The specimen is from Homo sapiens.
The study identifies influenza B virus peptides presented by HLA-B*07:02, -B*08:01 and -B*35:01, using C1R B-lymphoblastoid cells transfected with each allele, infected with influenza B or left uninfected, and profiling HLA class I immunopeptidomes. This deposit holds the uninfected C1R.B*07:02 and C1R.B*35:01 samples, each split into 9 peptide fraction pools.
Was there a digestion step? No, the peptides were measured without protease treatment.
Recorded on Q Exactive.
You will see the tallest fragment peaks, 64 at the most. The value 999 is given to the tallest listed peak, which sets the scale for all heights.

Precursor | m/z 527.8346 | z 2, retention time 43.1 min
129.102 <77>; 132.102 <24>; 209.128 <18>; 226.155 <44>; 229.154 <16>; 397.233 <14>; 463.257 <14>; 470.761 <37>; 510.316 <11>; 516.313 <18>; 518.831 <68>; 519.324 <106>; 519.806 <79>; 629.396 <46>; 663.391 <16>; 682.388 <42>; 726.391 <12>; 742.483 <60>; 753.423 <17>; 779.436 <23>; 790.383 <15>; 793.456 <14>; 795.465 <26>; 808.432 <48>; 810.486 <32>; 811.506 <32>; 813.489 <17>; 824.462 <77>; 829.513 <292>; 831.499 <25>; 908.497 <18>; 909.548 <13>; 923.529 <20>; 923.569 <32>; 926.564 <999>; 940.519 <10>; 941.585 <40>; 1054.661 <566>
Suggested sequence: KPSLIRDLL - 99%
Molecular formula: C48H87N13O13 | Precursor mass error: +0.0 ppm | Cleavages seen: 7 of 8 | Protein: Cullin-associated NEDD8-dissociated protein 1 (CAND1, Q86VP6) | Residues: 1037-1045 | Organism: Homo sapiens | Precursor neutral mass: 1053.655 Da | Residues the ladder does not order: R6-D7
Matched peaks: 132.102 (y1), 209.128 (b2-NH3), 226.155 (b2), 397.233 (b7-NH3 2+), 516.313 (y4), 518.831 (parent-H2O 2+), 519.324 (parent-NH3 2+), 629.396 (y5), 682.388 (int PSLIRD), 742.483 (y6), 793.456 (b7-NH3), 810.486 (b7), 811.506 (y7-H2O), 829.513 (y7), 909.548 (y8-NH3), 923.569 (b8), 926.564 (y8), 1054.661 (parent)